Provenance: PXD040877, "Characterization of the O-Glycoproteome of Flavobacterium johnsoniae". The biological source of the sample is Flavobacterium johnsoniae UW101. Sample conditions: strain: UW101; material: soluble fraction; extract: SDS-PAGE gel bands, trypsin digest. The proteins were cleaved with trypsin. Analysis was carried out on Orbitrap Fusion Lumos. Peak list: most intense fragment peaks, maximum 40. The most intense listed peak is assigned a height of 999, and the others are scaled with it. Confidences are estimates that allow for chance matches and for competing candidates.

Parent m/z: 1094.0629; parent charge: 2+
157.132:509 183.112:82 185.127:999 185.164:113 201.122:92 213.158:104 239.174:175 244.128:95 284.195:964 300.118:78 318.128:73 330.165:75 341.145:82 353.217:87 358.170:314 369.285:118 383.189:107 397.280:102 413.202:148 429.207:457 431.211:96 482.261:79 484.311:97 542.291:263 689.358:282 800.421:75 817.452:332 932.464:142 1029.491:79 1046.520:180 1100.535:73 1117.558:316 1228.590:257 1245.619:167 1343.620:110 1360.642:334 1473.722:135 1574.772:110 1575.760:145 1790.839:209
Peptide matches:
1. AIVLSETLDQANDKFLAND[Dehydrated]K	fairly high, 90%
Modifications: dehydration on D19 | Mass error: -4.9 ppm | Bonds covered: 16 of 19 | Protein's organism: Flavobacterium johnsoniae | Order not fixed by the main ion series: A1-I2, N12-D13, D19-K20
Fragment matches:
- y2 +D[Dehydrated]K, 244.13
- y3 +N, 358.17
- y4 +A, 429.21
- y5 +L, 542.29
- y6 +F, 689.36
- y7 +K, 817.45
- y9 +ND, 1046.52
- y10 +A, 1117.56
- y11 +Q, 1245.62
- y12 +D, 1360.64
- y13 +L, 1473.72
- y14 +T, 1574.77
- y16 +SE, 1790.84
- b2 +AI, 185.13
- b3 +V, 284.20
- b4 +L, 397.28
- b5 +S, 484.31
- y3-17, 341.15
- y7-17, 800.42
- y9-17, 1029.49
- y10-17, 1100.54
- y11-17, 1228.59
- y12-17, 1343.62
- a2, 157.13
- a4, 369.29
- int(LS-18), 183.11
- int(IV-28), 185.16
- int(LS), 201.12
- int(IV), 213.16
- int(SET-18), 300.12
- int(SET), 318.13
- int(LSE), 330.17
- int(LSET), 431.21